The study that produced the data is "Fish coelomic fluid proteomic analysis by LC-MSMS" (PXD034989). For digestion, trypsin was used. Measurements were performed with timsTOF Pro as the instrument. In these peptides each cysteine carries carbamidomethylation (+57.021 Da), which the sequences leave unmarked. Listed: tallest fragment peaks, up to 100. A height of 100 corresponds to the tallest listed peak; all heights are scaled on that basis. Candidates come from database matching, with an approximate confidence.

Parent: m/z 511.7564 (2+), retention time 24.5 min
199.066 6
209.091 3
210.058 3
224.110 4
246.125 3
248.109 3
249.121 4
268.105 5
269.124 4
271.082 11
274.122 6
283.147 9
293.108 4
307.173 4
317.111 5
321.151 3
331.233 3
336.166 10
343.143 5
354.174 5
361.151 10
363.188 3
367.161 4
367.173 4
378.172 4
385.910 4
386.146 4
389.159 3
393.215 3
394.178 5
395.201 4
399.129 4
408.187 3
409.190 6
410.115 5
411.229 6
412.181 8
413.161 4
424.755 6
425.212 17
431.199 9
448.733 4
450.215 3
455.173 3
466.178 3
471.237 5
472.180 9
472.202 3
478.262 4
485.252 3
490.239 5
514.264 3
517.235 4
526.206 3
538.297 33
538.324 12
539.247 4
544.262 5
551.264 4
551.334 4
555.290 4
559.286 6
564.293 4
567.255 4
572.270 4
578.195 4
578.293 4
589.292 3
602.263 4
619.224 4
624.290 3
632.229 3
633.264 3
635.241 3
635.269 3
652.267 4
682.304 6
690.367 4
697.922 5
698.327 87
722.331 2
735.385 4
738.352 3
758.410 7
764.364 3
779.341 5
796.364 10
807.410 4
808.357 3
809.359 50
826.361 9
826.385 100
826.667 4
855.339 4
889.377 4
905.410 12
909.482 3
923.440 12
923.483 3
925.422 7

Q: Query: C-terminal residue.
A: R, arginine.

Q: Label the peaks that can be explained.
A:
| m/z | ion |
|---|---|
| 826.385 | y(6) |
| 698.327 | y(5) |
| 809.359 | y(6)-NH3 |
| 538.297 | y(4) |
| 425.212 | y(3) |
| 923.440 | y(7) |
| 361.151 | int(CLS) |
| 274.122 | int(CL) |
| 343.143 | int(CLS-H2O) |
| 307.173 | b(3)-H2O |
| 386.146 | int(PQC) |
| 408.187 | y(3)-NH3 |
| 246.125 | int(CL-CO) |
| 321.151 | y(2)-NH3 |

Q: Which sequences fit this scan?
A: VPQCLSYR (0.99)

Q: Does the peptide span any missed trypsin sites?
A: The peptide contains none.